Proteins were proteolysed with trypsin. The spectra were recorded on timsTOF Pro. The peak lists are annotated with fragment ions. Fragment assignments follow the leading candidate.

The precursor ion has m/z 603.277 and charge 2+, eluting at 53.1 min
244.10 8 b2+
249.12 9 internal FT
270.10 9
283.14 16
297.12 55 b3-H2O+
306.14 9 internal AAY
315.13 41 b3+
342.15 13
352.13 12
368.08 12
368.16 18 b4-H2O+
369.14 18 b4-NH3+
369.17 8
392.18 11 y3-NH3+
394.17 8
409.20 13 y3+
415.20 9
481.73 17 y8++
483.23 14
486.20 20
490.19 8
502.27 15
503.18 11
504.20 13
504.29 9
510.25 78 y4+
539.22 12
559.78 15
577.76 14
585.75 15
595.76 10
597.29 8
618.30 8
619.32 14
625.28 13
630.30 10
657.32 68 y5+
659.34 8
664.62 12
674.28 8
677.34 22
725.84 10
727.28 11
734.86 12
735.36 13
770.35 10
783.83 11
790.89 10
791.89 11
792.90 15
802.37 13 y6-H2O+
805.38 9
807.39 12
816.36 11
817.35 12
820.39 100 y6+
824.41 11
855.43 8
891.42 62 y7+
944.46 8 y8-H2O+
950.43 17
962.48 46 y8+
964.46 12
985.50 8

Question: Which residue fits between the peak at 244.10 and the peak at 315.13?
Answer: The step is 71.03; alanine (A) has residue mass 71.04 and matches it.

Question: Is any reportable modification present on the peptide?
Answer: No modifications to list.

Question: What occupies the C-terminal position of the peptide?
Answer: K = lysine.

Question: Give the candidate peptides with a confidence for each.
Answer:
* ENAAYFTFDK (99%)

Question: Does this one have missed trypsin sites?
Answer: None.

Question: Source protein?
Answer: Hypothetical lipoprotein (Fjoh_0625, A5FMA3), residues 97 to 106.

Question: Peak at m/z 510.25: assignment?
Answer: m/z: 510.25 | Ion: y4+ | Description: the last 4 residues (TFDK), charge 1+

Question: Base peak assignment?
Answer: That peak, m/z 820.39, is y6+: the last 6 residues (YFTFDK), charge 1+.